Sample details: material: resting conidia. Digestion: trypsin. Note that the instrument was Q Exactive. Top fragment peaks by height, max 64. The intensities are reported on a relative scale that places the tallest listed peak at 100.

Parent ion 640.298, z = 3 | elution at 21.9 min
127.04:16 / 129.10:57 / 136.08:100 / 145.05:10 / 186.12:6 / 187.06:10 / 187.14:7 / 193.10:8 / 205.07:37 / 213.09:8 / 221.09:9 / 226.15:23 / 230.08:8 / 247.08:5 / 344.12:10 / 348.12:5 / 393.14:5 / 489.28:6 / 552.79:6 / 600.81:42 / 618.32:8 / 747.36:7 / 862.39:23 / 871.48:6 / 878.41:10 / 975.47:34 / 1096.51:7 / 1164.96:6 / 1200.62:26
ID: YGGDNPDPKLDEESVRQ [almost certain]
Elemental formula: C80H123N23O32; Calculated mass: 1917.8704 Da; Explained intensity: 65%; Cleavages seen: 9 of 16; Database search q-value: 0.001; Protein match: MFS peptide transporter, putative (AFUA_8G02550, Q4WBJ9); Location: 626-642; Order not shown by the fragments: G3-D4, N5-D7, P8-K9, S14-Q17
Fragment ions:
Imm-Y 136.08
y10 2+ 600.81
y8 975.47
y10 1200.62
PK internal 226.15
y7 862.39
GGDN internal 344.12
y16 2+ 878.41
b2 221.09
a2 193.10
PD internal 213.09
y5 618.32
DN internal 230.08
y6 747.36
y4 489.28
b4 393.14